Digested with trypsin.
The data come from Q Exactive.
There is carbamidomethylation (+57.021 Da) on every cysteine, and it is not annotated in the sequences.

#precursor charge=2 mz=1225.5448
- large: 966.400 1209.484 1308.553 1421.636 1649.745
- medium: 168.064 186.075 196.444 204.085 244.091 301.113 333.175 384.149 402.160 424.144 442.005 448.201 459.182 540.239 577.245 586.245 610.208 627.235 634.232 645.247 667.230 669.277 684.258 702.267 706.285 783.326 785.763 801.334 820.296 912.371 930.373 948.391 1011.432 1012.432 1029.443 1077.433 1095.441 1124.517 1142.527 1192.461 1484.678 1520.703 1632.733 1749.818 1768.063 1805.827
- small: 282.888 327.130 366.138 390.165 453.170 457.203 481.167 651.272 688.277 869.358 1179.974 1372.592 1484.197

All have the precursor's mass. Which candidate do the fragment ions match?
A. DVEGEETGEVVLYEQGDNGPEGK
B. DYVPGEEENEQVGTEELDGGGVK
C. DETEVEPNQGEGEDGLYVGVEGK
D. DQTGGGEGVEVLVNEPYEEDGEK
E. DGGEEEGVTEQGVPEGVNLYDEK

Option D: DQTGGGEGVEVLVNEPYEEDGEK. Totals of matched b and y ions: 1 for A, 0 for B, 1 for C, 22 for D and 0 for E.

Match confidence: very high
Marked peaks: y3 = 333.175, y4 = 448.201, y5 = 577.245, y6 = 706.285, y8 = 966.400, y9 = 1095.441, y10 = 1209.484, y11 = 1308.553, y12 = 1421.636, y13 = 1520.703, y14 = 1649.745, y16 = 1805.827, b2 = 244.091, b4 = 402.160, b5 = 459.182, b7 = 645.247, b8 = 702.267, b9 = 801.334, b10 = 930.373, b11 = 1029.443, b12 = 1142.527, b15 = 1484.678, y6-H2O = 688.277, y8-H2O = 948.391, y9-H2O = 1077.433, y10-NH3 = 1192.461, y14-NH3 = 1632.733, b3-H2O = 327.130, b4-H2O = 384.149, b7-H2O = 627.235, b8-H2O = 684.258, b9-H2O = 783.326, b10-H2O = 912.371, b11-H2O = 1011.432, b12-H2O = 1124.517, internal GGGE = 301.113, internal EPY = 390.165, internal PYEED = 634.232, b11-H2O isotope = 1012.432